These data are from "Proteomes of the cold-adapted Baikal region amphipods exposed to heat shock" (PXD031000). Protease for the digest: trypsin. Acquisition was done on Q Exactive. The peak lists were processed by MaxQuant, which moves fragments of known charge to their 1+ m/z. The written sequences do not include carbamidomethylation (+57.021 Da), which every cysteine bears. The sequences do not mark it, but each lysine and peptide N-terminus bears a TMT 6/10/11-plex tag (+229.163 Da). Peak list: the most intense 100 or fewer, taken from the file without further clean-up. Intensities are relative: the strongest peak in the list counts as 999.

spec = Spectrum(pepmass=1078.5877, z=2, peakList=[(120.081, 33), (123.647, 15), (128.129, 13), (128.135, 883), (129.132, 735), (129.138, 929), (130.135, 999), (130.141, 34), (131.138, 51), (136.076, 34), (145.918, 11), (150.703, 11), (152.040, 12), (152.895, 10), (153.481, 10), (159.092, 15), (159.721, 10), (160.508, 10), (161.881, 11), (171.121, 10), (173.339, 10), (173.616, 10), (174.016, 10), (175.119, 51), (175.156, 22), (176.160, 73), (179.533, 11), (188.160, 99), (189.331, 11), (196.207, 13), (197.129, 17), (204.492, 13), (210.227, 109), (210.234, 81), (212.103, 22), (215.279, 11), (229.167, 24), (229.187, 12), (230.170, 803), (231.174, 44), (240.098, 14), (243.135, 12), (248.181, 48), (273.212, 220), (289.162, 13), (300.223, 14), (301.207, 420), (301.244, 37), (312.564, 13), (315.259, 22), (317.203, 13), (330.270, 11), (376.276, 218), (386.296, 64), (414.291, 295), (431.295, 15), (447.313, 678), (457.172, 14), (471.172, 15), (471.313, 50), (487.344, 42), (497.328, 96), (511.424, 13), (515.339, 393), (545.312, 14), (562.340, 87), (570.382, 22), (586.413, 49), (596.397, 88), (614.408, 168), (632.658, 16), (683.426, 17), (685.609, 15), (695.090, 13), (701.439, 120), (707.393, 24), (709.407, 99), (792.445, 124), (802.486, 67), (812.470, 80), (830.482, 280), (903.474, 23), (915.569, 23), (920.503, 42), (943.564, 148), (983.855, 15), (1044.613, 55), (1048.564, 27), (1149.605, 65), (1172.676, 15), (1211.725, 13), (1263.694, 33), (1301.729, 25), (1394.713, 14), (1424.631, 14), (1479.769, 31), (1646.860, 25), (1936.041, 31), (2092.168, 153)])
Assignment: ALTVSELTQQM(+15.99)FDAK
Probability: 99%
Molecular formula: C89[13C]8H160N20[15N]2O30S
Cleavages seen: 13 of 14
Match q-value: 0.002
Measured neutral mass: 2155.161 Da
Order not shown by the fragments: Q10-M11
Ion assignments: y1 at 376.276, y2 at 447.313, y3 at 562.340, y4 at 709.407, b1 at 301.207, b2 at 414.291, b3 at 515.339, b4 at 614.408, b5 at 701.439, b6 at 830.482, b7 at 943.564, b8 at 1044.613, b9 at 1172.676, y3-NH3 at 545.312, y5-CH4SO at 792.445, y6-CH4SO at 920.503, y7-CH4SO at 1048.564, y8-CH4SO at 1149.605, b3-H2O at 497.328, b4-H2O at 596.397, b5-H2O at 683.426, b6-H2O at 812.470, a1 at 273.212, a2 at 386.296, a3 at 487.344, a4 at 586.413, a6 at 802.486, a7 at 915.569, int EL at 243.135, imm. F at 120.081, tag ion at 230.170, tag reporter at 128.129, tag reporter at 128.135, tag reporter at 129.132, tag reporter at 129.138, tag reporter at 130.135, tag reporter at 130.141, tag reporter at 131.138, tag ion isotope at 231.174